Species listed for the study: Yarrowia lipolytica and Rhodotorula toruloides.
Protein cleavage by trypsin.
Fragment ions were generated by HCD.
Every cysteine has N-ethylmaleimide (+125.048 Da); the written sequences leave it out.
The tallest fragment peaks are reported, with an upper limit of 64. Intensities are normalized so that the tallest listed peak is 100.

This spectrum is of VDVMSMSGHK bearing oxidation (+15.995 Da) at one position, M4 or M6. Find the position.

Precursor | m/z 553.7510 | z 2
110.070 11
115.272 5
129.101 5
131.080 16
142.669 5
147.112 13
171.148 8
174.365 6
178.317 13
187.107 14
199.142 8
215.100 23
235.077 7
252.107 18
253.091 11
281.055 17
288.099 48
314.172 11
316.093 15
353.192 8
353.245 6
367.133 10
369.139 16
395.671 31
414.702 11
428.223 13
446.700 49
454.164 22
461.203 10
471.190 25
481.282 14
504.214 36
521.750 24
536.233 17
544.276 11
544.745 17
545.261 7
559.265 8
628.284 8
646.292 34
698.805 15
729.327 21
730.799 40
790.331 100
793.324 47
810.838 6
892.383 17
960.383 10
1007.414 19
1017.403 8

b4+ at 461.203, y5+ at 559.265 and y6+ at 646.292: consistent with M4, not with M6. The site is M4: VDVM(+15.99)SMSGHK.

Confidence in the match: 99%
Labelled peaks: 147.11 -> y1+, 428.22 -> y4+, 559.27 -> y5+, 646.29 -> y6+, 793.32 -> y7+, 892.38 -> y8+, 446.70 -> y8++, 1007.41 -> y9+, 504.21 -> y9++, 215.10 -> b2+, 314.17 -> b3+, 461.20 -> b4+, 960.38 -> b9+, 129.10 -> y1-H2O+, 628.28 -> y6-H2O+, 729.33 -> y7-CH4SO+, 414.70 -> y8-CH4SO++, 187.11 -> a2+, 521.75 -> precursor-CH4SO++, 544.75 -> precursor-H2O++, 110.07 -> imm. H